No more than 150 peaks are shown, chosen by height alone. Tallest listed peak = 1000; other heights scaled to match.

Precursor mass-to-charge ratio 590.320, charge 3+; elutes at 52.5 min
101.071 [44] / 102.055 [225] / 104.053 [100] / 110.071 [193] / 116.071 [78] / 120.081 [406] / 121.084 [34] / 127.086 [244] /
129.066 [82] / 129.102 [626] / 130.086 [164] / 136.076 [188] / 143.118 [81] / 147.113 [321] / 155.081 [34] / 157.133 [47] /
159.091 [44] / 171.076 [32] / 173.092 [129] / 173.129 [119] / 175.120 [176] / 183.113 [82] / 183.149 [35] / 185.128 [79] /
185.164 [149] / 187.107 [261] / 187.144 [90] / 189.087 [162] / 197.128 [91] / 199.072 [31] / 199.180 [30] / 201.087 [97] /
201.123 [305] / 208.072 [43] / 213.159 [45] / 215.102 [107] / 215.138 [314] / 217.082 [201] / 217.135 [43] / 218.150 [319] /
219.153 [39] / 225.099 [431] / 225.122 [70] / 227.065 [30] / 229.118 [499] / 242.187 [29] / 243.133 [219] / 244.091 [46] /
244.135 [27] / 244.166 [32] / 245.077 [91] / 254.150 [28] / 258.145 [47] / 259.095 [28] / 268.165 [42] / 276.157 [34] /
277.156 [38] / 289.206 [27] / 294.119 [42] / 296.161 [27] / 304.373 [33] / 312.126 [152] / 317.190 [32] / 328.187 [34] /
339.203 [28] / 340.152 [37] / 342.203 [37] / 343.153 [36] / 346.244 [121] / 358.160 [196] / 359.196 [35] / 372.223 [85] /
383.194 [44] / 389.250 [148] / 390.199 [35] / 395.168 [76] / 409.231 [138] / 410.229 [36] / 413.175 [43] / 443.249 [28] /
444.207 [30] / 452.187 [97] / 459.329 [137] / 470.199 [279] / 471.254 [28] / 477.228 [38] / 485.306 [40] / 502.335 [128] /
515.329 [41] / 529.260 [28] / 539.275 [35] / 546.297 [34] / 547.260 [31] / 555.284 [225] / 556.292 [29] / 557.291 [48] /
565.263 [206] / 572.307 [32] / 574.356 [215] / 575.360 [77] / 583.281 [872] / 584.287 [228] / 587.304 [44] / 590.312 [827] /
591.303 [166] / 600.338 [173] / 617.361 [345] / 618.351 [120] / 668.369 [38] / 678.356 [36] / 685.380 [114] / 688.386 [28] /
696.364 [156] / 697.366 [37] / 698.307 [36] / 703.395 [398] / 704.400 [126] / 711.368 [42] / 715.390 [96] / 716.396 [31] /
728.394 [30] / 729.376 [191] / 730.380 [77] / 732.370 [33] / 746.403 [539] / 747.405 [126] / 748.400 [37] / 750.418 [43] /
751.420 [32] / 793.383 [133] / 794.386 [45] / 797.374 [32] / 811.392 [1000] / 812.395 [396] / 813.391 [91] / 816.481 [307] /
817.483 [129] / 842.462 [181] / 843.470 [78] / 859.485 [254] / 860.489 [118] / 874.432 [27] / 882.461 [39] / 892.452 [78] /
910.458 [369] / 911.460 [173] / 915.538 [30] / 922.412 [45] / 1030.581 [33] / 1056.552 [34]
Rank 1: SHSTGILDVLEDLK(+43.01)AK
Confidence: 0.90
Competing matches: nothing close
Modified residues: carbamylation on K14 | Chemical formula: C76H129N21O27 | Measured neutral mass: 1767.938 Da
Explained peaks: 102.055 Imm-E, 110.071 Imm-H, 129.102 y1-H2O, 130.086 y1-NH3, 147.113 y1, 171.076 internal-ST-H2O, 185.164 internal-VL-CO, 187.107 internal-DV-CO, 189.087 internal-ST, 201.123 y2-NH3, 213.159 internal-VL, 215.102 internal-DV, 215.138 internal-LE-CO, 217.082 internal-ED-CO, 218.150 y2, 219.153 y2 iso1, 225.099 b2, 225.122 internal-LE-H2O, 227.065 internal-ED-H2O, 229.118 internal-LD, 243.133 internal-LE, 244.135 internal-LE iso1, 245.077 internal-ED, 294.119 b3-H2O, 312.126 b3, 328.187 internal-LDV, 340.152 internal-LED-H2O, 342.203 internal-ILD, 358.160 internal-LED, 372.223 y3-NH3, 389.250 y3, 395.168 b4-H2O, 413.175 b4, 452.187 b5-H2O, 470.199 b5, 471.254 internal-DLK(+43.01)A, 485.306 y4-NH3, 502.335 y4, 529.260 internal-EDLK(+43.01), 555.284 a6, 556.292 a6 iso1, 583.281 b6, 584.287 b6 iso1, 600.338 y5-NH3, 617.361 y5, 668.369 a7, 678.356 b7-H2O, 696.364 b7, 697.366 b7 iso1, 728.394 y6-H2O, 729.376 y6-NH3, 730.380 y6-NH3 iso1, 746.403 y6, 747.405 y6 iso1, 793.383 b8-H2O, 794.386 b8-H2O iso1, 811.392 b8, 812.395 b8 iso1, 813.391 b8 iso2, 842.462 y7-NH3, 843.470 y7-NH3 iso1, 859.485 y7, 860.489 y7 iso1, 882.461 a9, 892.452 b9-H2O, 910.458 b9, 911.460 b9 iso1, 1056.552 y9-NH3

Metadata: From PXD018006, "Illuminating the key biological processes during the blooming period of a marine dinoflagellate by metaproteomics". Organism: Prorocentrum donghaiense. Experimental condition: material: cells (field phytoplankton); setting: coastal sea, dinoflagellate bloom area; extract: tryptic peptides, high-pH reversed-phase fraction. Digest: trypsin. Instrument used: Q Exactive HF. Fragmentation used: HCD.